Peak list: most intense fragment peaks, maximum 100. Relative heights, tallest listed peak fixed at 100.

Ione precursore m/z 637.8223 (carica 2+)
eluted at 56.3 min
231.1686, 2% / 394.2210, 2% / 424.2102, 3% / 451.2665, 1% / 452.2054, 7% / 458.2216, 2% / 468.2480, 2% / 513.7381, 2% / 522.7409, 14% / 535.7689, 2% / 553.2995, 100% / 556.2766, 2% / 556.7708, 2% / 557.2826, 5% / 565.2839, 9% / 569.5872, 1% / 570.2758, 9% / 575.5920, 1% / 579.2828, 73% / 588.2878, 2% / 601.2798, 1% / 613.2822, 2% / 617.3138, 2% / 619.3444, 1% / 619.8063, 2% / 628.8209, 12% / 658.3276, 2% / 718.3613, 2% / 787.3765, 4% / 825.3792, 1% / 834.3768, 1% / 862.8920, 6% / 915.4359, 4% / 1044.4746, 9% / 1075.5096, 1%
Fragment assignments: 579.2828 b11++, 522.7409 b10++, 628.8209 precursor-H2O++, 570.2758 b11-H2O++, 1044.4746 b10, 557.2826 b5, 787.3765 b7, 915.4359 b9, 231.1686 y2, 718.3613 y7, 394.2210 b4, 513.7381 b10-H2O++, 458.2216 b9++, 617.3138 y6, 658.3276 b6, 1075.5096 y10
Potential peptides:
1. AKGHYTEGAELV (very high, 99%)
Mods: none
Molecular formula: C56H87N15O19
Mass error: -0.2 ppm
Explained intensity: 50%
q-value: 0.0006
Stretches of unproven order: A1-K2, G3-H4, G8-A9

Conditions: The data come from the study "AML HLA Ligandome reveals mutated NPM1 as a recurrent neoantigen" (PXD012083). Sample: Homo sapiens. The study profiles HLA class I and class II (HLA-DR) ligandomes of primary acute myeloid leukemia tumor samples and two AML cell lines to look for endogenous neoantigens from recurrent shared mutations such as NPM1. Thirteen patient PBMC samples were each measured three times with complementary acquisition methods on an Orbitrap Elite, and the cell lines were measured on a Fusion Lumos. Conditions of this sample: material: peripheral blood mononuclear cells; clinical group: acute myeloid leukemia; extract: HLA-bound peptides (immunoprecipitation). Enzyme: none (no digestion step). The fragments were produced by CID.